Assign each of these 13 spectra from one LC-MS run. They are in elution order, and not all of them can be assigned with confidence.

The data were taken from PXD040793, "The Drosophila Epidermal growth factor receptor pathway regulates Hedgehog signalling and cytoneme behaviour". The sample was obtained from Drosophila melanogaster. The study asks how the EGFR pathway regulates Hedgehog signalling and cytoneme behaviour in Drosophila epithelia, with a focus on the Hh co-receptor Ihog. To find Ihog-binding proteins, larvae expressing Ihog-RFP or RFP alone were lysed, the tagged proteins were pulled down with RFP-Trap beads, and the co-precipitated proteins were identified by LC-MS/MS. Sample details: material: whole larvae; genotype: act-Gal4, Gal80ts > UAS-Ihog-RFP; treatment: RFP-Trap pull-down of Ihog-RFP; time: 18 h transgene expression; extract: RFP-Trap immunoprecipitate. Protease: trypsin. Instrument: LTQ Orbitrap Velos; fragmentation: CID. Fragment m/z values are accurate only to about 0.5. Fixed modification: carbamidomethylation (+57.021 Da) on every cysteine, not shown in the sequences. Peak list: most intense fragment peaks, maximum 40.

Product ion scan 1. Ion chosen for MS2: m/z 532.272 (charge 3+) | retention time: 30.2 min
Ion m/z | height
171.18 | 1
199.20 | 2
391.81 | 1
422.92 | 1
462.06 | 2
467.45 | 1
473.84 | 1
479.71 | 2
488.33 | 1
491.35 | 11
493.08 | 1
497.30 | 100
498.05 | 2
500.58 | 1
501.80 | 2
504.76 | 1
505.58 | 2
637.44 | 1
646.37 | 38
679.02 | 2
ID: unassigned

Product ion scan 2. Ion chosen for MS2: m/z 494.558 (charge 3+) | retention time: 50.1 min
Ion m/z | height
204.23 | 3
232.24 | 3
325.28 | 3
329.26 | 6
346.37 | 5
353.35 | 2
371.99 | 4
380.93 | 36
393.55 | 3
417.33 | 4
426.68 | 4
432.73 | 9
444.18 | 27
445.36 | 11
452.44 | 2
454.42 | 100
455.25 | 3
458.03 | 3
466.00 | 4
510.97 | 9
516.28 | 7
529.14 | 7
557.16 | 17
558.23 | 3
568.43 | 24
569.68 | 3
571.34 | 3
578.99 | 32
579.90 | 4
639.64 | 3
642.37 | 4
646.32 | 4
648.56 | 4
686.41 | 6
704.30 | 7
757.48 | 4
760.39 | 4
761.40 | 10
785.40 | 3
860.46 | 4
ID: EGCDLFPTDKDGK
How sure: fairly confident
Peak assignments:
m/z 454.42: y8++
m/z 380.93: y7++
m/z 444.18: b4-H2O
m/z 568.43: y10++
m/z 557.16: b5-H2O
m/z 445.36: b4-H2O iso1
m/z 432.73: y11+++
m/z 510.97: y9++
m/z 704.30: b6-H2O
m/z 648.56: y11++
m/z 760.39: y7
m/z 204.23: y2
m/z 558.23: b5-H2O iso1

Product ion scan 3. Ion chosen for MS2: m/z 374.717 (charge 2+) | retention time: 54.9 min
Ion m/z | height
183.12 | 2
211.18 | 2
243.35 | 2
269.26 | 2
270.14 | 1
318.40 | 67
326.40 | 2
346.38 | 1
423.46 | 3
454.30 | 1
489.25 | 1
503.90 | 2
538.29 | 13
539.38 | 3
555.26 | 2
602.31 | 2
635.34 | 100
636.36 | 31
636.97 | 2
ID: not identified

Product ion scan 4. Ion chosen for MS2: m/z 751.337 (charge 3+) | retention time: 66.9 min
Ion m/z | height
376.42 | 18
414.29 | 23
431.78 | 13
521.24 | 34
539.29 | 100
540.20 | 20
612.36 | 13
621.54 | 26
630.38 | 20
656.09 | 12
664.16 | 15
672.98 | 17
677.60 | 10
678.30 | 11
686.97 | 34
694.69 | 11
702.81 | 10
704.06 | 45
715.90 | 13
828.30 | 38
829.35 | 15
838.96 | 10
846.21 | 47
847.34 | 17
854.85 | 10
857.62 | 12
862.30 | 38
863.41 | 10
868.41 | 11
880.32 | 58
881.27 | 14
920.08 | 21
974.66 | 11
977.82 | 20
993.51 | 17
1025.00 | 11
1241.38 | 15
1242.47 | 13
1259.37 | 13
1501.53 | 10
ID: EFHYGPDPSNDIEPDPHTGK
How sure: fairly confident
Peak assignments:
m/z 539.29: y5
m/z 880.32: y8
m/z 846.21: b7
m/z 704.06: y13++
m/z 828.30: b7-H2O
m/z 862.30: y8-H2O
m/z 686.97: b12++
m/z 521.24: y5-H2O
m/z 414.29: b3
m/z 920.08: y17++
m/z 540.20: y5 iso1
m/z 630.38: b11++
m/z 376.42: y7++
m/z 993.51: y9
m/z 847.34: b7 iso1
m/z 829.35: b7-H2O iso1
m/z 1241.38: b11-H2O
m/z 881.27: y8 iso1
m/z 1259.37: b11
m/z 1242.47: b11-H2O iso1
m/z 857.62: b15++
m/z 1025.00: b18++
m/z 974.66: b17++
m/z 1501.53: b13
m/z 863.41: y8-H2O iso1

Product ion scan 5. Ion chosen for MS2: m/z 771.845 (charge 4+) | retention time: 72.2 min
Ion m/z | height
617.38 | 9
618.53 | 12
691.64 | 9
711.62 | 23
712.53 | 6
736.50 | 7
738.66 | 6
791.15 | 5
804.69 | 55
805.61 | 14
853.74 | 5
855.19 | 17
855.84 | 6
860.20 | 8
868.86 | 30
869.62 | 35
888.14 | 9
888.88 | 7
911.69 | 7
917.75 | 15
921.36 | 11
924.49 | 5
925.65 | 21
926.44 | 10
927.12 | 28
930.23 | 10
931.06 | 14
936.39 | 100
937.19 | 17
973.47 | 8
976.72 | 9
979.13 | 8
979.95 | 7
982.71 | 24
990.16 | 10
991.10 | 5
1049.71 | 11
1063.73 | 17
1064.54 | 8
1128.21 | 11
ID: no reliable match

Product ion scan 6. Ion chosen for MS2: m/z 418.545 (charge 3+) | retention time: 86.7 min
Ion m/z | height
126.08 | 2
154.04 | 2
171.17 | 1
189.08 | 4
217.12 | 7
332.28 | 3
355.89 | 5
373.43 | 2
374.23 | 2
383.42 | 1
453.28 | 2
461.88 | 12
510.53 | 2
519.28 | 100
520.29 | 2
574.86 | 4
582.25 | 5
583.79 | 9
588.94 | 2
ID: SEDHLQQIQR
How sure: leaning
Peak assignments:
m/z 519.28: y8++
m/z 461.88: y7++
m/z 583.79: y9++
m/z 217.12: b2
m/z 582.25: b5
m/z 355.89: b6++
m/z 189.08: a2
m/z 574.86: y9-H2O++
m/z 332.28: b3
m/z 510.53: y8-H2O++

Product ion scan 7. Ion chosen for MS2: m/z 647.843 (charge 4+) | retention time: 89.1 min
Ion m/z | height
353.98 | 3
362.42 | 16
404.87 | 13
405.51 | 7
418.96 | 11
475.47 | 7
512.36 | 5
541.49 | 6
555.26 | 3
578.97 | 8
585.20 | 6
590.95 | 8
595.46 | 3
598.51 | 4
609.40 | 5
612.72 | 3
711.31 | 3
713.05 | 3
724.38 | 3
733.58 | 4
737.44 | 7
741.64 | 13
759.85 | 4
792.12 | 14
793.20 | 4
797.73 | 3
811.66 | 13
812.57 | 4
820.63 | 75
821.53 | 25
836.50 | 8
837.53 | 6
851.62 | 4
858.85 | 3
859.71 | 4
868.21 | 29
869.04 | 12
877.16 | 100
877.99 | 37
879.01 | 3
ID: LRELNPILGTGEDPEKWNELHK
How sure: fairly confident
Peak assignments:
m/z 877.16: y15++
m/z 820.63: y14++
m/z 868.21: y15-H2O++
m/z 362.42: b6++
m/z 792.12: y13++
m/z 811.66: y14-H2O++
m/z 741.64: y12++
m/z 418.96: b7++
m/z 836.50: b7
m/z 609.40: b5-NH3
m/z 512.36: b4
m/z 713.05: y11++

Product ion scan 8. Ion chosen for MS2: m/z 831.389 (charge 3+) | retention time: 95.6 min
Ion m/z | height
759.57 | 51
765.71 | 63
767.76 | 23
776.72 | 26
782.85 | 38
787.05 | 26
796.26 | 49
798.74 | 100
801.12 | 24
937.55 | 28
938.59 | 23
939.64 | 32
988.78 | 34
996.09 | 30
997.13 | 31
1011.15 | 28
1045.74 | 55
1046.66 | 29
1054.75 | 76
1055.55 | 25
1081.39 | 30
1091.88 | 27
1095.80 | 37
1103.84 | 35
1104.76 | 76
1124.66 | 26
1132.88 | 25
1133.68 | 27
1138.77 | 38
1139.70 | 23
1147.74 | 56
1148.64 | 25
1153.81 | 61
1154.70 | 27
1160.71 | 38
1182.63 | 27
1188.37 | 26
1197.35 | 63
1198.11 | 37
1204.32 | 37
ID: no peptide assigned

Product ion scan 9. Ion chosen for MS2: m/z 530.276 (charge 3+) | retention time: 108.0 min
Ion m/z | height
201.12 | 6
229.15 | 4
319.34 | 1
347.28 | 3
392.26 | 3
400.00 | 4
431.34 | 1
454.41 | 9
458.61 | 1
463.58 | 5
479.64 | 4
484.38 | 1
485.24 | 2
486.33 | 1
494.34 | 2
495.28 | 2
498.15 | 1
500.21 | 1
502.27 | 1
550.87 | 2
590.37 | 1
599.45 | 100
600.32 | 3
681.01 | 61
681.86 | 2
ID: DLYPALDHAASFIR
How sure: fairly confident
Peak assignments:
m/z 599.45: y11++
m/z 681.01: y12++
m/z 454.41: b8-H2O++ or y12+++
m/z 201.12: a2
m/z 463.58: b8++
m/z 400.00: y11+++
m/z 229.15: b2
m/z 392.26: b3

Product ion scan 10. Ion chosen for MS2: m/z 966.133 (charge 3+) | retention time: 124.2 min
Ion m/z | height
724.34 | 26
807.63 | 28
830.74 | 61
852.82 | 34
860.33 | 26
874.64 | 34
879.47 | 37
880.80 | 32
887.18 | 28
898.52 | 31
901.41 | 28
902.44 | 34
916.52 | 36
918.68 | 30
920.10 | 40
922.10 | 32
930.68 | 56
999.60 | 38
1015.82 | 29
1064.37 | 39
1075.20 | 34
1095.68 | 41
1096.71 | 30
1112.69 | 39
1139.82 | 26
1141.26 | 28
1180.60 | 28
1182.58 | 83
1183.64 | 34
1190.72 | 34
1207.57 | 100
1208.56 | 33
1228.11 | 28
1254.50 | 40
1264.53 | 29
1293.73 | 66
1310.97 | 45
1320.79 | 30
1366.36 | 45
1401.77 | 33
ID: no confident match

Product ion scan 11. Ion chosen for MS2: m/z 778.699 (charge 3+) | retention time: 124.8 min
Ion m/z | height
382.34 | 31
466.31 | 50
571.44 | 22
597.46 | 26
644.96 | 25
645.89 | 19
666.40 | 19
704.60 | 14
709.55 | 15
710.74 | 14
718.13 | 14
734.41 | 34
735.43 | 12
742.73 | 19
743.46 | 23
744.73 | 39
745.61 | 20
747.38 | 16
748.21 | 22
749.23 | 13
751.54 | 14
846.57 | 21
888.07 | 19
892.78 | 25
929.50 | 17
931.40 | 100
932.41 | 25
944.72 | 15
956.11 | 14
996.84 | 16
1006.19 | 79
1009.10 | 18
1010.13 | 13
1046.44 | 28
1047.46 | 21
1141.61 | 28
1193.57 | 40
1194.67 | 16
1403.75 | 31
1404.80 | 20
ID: CSVGFPVVAEFPIPAPCGCNR
How sure: fairly confident
Peak assignments:
m/z 931.40: y8
m/z 466.31: y8++
m/z 1193.57: b11
m/z 744.73: y13++
m/z 1403.75: b13
m/z 382.34: y6++
m/z 1141.61: y10
m/z 1046.44: b10
m/z 597.46: b11++
m/z 644.96: y11++
m/z 932.41: y8 iso1
m/z 892.78: y16++
m/z 571.44: y10++
m/z 846.57: b8
m/z 1047.46: b10 iso1
m/z 1404.80: b13 iso1
m/z 666.40: y5
m/z 1194.67: b11 iso1
m/z 747.38: b7
m/z 709.55: y12++

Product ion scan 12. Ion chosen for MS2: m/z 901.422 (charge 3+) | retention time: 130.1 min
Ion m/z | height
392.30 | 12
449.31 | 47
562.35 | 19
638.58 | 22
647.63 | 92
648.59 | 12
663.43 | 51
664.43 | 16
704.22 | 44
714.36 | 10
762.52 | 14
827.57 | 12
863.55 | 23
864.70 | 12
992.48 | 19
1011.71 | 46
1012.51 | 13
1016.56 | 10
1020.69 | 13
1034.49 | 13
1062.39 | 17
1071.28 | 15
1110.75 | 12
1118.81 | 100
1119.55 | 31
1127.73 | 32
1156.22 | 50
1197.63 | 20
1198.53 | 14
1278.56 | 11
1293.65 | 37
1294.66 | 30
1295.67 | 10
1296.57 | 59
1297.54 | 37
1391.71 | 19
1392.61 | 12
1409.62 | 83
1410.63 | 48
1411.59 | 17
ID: TAFYGDYDTYVLPGFETVTLGGCR
How sure: confident
Peak assignments:
m/z 1118.81: b20-H2O++
m/z 647.63: y12++
m/z 1409.62: b12
m/z 1296.57: b11
m/z 663.43: y6
m/z 1156.22: b21++
m/z 1410.63: b12 iso1
m/z 449.31: y4
m/z 1011.71: b18-H2O++
m/z 704.22: y13++
m/z 1293.65: y12
m/z 1297.54: b11 iso1
m/z 1127.73: b20++
m/z 1294.66: y12 iso1
m/z 863.55: y8
m/z 638.58: y12-H2O++
m/z 1197.63: b10
m/z 992.48: y9
m/z 1391.71: b12-H2O
m/z 562.35: y5
m/z 664.43: y6 iso1
m/z 1071.28: b19++
m/z 1198.53: b10 iso1
m/z 762.52: y7
m/z 1034.49: b9
m/z 1020.69: b18++
m/z 1392.61: b12-H2O iso1
m/z 1110.75: y20++
m/z 392.30: y3
m/z 864.70: y8 iso1
m/z 1278.56: b11-H2O

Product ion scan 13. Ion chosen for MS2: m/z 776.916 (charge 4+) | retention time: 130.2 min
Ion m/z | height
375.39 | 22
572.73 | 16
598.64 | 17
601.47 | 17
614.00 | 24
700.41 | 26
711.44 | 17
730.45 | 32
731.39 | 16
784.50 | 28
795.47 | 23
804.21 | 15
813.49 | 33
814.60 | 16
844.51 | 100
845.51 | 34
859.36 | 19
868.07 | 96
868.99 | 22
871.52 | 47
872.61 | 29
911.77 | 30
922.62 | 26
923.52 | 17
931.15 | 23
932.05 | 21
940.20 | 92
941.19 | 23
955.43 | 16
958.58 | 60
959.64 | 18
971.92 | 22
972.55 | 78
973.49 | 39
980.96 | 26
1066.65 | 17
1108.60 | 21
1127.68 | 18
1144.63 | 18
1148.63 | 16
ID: EGSSLLLLCPGVGSPPPTVVWSSPDVVGAVK
How sure: fairly confident
Peak assignments:
m/z 868.07: y17++
m/z 940.20: y19++
m/z 958.58: y10
m/z 871.52: y9
m/z 813.49: b8
m/z 911.77: y18++
m/z 872.61: y9 iso1
m/z 784.50: y8
m/z 922.62: b19-H2O++
m/z 700.41: b7
m/z 795.47: b8-H2O
m/z 1108.60: b22-H2O++
m/z 959.64: y10 iso1
m/z 1144.63: y11
m/z 1127.68: b11
m/z 1066.65: y22++
m/z 814.60: b8 iso1
m/z 955.43: b9-H2O